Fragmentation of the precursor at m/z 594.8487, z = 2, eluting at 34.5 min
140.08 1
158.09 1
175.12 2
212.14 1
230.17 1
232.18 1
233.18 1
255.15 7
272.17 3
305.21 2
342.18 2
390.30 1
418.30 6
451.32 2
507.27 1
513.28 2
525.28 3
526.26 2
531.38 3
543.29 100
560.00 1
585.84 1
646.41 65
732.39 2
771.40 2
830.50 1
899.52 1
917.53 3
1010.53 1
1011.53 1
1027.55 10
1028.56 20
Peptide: (+304.21)-LLDPSSPR
Match confidence: 99%
Precursor mass error: -0.5 ppm
Explained intensity: 82%
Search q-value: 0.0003
From protein: Mannosyl-oligosaccharide glucosidase (Mogs, Q80UM7)
Position in protein: 698-705
Organism: Mus musculus
Specificity: one end was not made by the enzyme
Order not fixed by the main ion series: P4-S5
Ions assigned: 158.09: y1-NH3, 175.12: y1, 255.15: y2-NH3, 272.17: y2, 305.21: intact tag, 342.18: y3-NH3, 390.30: a1, 418.30: b1, 525.28: y5-H2O, 526.26: y5-NH3, 531.38: b2, 543.29: y5, 585.84: p-H2O++, 646.41: b3, 771.40: y7, 830.50: b5, 899.52: b6-H2O, 917.53: b6

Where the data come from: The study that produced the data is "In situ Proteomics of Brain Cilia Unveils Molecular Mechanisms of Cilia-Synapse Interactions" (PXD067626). The origin of the sample is Mus musculus. Sample conditions: extract: streptavidin-enriched biotinylated proteins; fraction: fraction 6. Peptides were produced with trypsin as the protease. Fragmentation technique: HCD.